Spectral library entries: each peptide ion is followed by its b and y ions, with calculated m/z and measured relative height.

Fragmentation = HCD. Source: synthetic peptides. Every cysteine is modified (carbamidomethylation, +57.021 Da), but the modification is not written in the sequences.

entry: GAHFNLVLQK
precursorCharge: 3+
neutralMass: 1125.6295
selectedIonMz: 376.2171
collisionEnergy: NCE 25
peaks:
  129.066: 1  # b2
  147.113: 19  # y1
  194.631: 5  # y3^2
  244.166: 4  # y4^2
  266.125: 8  # b3
  275.171: 17  # y2
  300.708: 2  # y5^2
  320.664: 7  # b6^2
  388.255: 100  # y3
  413.193: 5  # b4
  487.324: 35  # y4
  527.236: 41  # b5
  600.408: 5  # y5
  640.320: 69  # b6
  739.389: 2  # b7

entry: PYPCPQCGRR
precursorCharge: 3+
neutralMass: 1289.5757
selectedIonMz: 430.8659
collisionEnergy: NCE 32
peaks:
  175.119: 11  # y1
  261.123: 7  # b2
  274.640: 1  # y4^2
  338.669: 1  # y5^2
  387.195: 26  # y6^2
  388.242: 1  # y3
  467.211: 18  # y7^2
  515.737: 100  # y8^2
  548.272: 1  # y4
  597.269: 14  # y9^2
  676.331: 1  # y5
  773.384: 9  # y6
  933.414: 1  # y7

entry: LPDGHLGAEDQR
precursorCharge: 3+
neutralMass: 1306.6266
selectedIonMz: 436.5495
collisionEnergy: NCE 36
peaks:
  175.119: 13  # y1
  211.144: 1  # b2
  260.629: 1  # b5^2
  303.178: 100  # y2
  418.204: 7  # y3
  463.228: 4  # y8^2
  491.739: 1  # y9^2
  520.251: 7  # b5
  547.247: 6  # y4
  549.252: 3  # y10^2
  597.779: 1  # y11^2
  618.284: 8  # y5
  675.306: 62  # y6
  788.390: 35  # y7
  925.449: 2  # y8
  982.470: 3  # y9
  1097.497: 2  # y10

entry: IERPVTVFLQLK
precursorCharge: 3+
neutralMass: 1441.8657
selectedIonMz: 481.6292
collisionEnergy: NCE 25
peaks:
  147.113: 3  # y1
  200.121: 1  # b3^2
  243.134: 4  # b2
  248.648: 1  # b4^2
  251.173: 2  # y4^2
  260.197: 6  # y2
  298.182: 7  # b5^2
  324.708: 21  # y5^2
  348.706: 24  # b6^2
  374.242: 6  # y6^2
  388.255: 11  # y3
  398.240: 7  # b7^2
  399.235: 3  # b3
  424.766: 1  # y7^2
  471.774: 3  # b8^2
  474.300: 1  # y8^2
  496.288: 1  # b4
  501.340: 37  # y4
  522.826: 1  # y9^2
  528.316: 1  # b9^2
  595.356: 21  # b5
  600.877: 18  # y10^2
  648.408: 100  # y5
  648.887: 1  # b11^2
  665.398: 51  # y11^2
  696.404: 52  # b6
  747.476: 22  # y6
  795.472: 27  # b7
  848.524: 7  # y7
  942.541: 4  # b8
  947.592: 1  # y8
  1044.645: 1  # y9
  1055.625: 1  # b9
  1183.683: 1  # b10

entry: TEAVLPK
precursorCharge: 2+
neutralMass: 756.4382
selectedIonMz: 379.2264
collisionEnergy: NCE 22
peaks:
  147.113: 6  # y1
  231.098: 52  # b2
  244.166: 32  # y2
  302.135: 8  # b3
  357.250: 13  # y3
  401.203: 5  # b4
  456.318: 10  # y4
  514.287: 2  # b5
  527.355: 100  # y5
  656.398: 19  # y6

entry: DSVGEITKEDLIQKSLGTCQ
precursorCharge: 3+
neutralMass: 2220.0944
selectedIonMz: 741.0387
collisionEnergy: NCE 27
peaks:
  147.076: 95  # y1
  203.066: 30  # b2
  302.135: 9  # b3
  307.107: 77  # y2
  359.156: 14  # b4
  408.155: 13  # y3
  461.227: 8  # y8^2
  465.176: 26  # y4
  488.199: 25  # b5
  517.769: 9  # y9^2
  537.751: 18  # b10^2
  578.260: 9  # y5
  594.293: 8  # b11^2
  601.283: 12  # b6
  650.835: 5  # b12^2
  665.292: 14  # y6
  702.330: 10  # b7
  760.393: 8  # y13^2
  793.387: 45  # y7
  810.917: 19  # y14^2
  822.428: 13  # b15^2
  867.459: 24  # y15^2
  878.970: 23  # b16^2
  907.481: 6  # b17^2
  921.446: 65  # y8
  931.980: 14  # y16^2
  958.005: 10  # b18^2
  959.468: 8  # b9
  960.491: 100  # y17^2
  1010.025: 15  # y18^2
  1034.530: 14  # y9
  1038.020: 19  # b19^2
  1074.495: 32  # b10
  1187.579: 51  # b11
  1300.663: 15  # b12
  1428.722: 4  # b13

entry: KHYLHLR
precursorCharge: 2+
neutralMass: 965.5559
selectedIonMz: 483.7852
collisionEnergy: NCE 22
peaks:
  175.119: 2  # y1
  266.161: 7  # b2
  288.203: 1  # y2
  419.738: 100  # y6^2
  425.262: 2  # y3
  429.224: 2  # b3
  538.346: 6  # y4
  542.309: 1  # b4
  679.367: 1  # b5
  701.409: 23  # y5
  792.452: 1  # b6
  838.468: 13  # y6